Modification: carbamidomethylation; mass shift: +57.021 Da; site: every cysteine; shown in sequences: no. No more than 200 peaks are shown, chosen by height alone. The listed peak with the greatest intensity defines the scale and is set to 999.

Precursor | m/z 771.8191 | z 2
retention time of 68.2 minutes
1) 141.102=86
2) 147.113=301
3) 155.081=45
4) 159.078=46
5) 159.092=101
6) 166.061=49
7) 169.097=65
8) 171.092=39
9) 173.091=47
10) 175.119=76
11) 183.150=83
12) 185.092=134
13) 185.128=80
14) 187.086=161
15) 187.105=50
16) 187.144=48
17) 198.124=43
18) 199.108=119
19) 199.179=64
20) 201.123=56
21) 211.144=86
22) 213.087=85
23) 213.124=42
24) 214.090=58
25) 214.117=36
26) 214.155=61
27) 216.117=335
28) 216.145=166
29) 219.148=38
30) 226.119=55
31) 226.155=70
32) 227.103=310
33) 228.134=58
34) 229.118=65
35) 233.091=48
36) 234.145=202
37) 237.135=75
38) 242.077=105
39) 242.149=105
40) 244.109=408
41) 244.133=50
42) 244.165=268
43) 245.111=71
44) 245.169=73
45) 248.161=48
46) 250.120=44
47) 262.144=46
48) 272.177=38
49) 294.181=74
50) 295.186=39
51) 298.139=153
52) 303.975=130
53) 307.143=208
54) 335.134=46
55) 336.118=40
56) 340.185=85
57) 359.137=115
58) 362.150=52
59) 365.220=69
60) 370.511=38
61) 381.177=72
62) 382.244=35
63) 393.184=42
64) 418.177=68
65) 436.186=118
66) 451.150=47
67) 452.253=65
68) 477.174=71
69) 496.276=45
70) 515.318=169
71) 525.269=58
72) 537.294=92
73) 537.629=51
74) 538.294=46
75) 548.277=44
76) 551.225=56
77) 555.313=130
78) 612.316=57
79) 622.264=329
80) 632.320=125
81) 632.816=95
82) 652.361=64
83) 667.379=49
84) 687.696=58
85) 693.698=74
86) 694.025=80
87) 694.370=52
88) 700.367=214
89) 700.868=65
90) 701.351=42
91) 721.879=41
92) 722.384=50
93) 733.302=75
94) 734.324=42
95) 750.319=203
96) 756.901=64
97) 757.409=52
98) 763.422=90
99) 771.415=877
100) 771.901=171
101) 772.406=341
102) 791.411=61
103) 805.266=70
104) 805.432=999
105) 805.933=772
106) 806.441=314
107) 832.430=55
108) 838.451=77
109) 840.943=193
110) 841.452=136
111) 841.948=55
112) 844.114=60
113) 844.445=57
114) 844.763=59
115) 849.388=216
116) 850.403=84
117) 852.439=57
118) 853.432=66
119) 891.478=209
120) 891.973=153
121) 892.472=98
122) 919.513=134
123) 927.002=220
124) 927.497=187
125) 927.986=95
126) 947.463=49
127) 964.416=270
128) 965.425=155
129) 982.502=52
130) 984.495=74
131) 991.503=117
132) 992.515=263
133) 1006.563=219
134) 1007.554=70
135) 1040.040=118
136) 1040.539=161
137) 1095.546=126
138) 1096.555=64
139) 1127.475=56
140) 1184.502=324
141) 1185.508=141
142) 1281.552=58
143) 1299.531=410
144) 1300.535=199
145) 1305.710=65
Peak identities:
y1 147.113
y2 307.143
y3 436.186
y4 622.264
y5 750.319
y6 849.388
y7 964.416
y8 1127.475
y9 1184.502
y10 1299.531
b2 244.109
b3 359.137
y3-H2O 418.177
y5-NH3 733.302
a2 216.117
int(DGY) 336.118
imm W 159.092
b2 M+1 245.111
y7 M+1 965.425
y9 M+1 1185.508
y10 M+1 1300.535
Peptide matches:
* GWDGYDVQWECK: firm
Elemental formula: C69H91N17O22S
Calculated mass: 1541.6245 Da
Matched intensity: 23%
Bond coverage: 10 of 11
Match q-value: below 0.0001
From protein: Store-operated calcium entry-associated regulatory factor (SARAF, Q08E24)
Location: 87-98
Protein's organism: Bos taurus
Observed mass: 1541.624 Da
Order taken from the database: G1-W2

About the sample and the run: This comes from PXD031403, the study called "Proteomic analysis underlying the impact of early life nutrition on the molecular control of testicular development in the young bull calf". Sample source (organism): Bos taurus. The sample: material: testes parenchyma. Digest: trypsin. Acquisition details: instrument Q Exactive, fragmentation HCD.